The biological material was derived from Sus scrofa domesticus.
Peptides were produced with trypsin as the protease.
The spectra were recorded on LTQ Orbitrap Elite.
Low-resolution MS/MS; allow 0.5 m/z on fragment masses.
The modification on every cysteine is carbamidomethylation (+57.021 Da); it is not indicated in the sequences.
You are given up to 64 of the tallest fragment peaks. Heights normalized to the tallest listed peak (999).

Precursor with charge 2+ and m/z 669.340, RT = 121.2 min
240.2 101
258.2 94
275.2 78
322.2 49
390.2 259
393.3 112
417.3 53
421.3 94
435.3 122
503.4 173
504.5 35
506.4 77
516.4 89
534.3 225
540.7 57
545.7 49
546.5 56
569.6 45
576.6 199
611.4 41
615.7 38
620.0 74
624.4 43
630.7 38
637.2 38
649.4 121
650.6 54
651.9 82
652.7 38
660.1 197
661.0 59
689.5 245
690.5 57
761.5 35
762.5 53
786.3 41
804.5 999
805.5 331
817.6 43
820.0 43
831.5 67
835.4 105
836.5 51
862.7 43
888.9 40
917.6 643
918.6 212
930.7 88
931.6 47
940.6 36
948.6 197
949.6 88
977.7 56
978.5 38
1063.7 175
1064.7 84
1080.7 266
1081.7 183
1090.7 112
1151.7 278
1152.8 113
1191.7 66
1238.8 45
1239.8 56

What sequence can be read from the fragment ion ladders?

The 2+ precursor ion, m/z 669.340, has neutral mass 1336.665 Da.

y series, C-terminal residue first, counted from water plus a proton (19.018):
y2 275.2: +256.2 = maybe K/Q + K/Q
y3 390.2: +115.0 = D
y4 503.4: +113.2 = L/I
y5 689.5: +186.1 = W
y6 804.5: +115.0 = D
y7 917.6: +113.1 = L/I
y8 1080.7: +163.1 = Y
y9 1151.7: +71.0 = A
y10 1238.8: +87.1 = S
Final y -> MH+: 98.9 = V

Series: b; read from: N-terminus; start: a proton (1.007):
b 258.2: +257.2 = a gap that fits A + W, or C(+57.02) + P, or E + K/Q, or R + T (order open)
b 421.3: +163.1 = Y
b 534.3: +113.0 = L/I
b 649.4: +115.1 = D
b 835.4: +186.0 = W
b 948.6: +113.2 = L/I
b 1063.7: +115.1 = D
b 1191.7: +128.0 = K/Q
Taking water and the last b ion from MH+ leaves 128.0 = K/Q

The matched peptide is VSAYIDWIDQK, calculated mass 1336.666 Da. Caveat: nothing in these steps tells L from I or K from Q.

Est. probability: 0.99
Peak assignments: 804.5 (y6+) | 917.6 (y7+) | 805.5 (y6+ isotope) | 1151.7 (y9+) | 1080.7 (y8+) | 390.2 (y3+) | 689.5 (y5+) | 534.3 (b5+) | 918.6 (y7+ isotope) | 576.6 (y9++) | 948.6 (b8+) | 1081.7 (y8+ isotope) | 1063.7 (b9+) | 503.4 (y4+) | 649.4 (b6+) | 1152.8 (y9+ isotope) | 393.3 (a4+) | 835.4 (b7+) | 240.2 (b3-H2O+) | 258.2 (b3+) | 421.3 (b4+) | 516.4 (b5-H2O+) | 949.6 (b8+ isotope) | 1064.7 (b9+ isotope) | 275.2 (y2+) | 506.4 (a5+) | 620.0 (y10++) | 1191.7 (b10+) | 690.5 (y5+ isotope) | 650.6 (b6+ isotope) | 836.5 (b7+ isotope) | 1238.8 (y10+) | 817.6 (b7-H2O+) | 504.5 (y4+ isotope)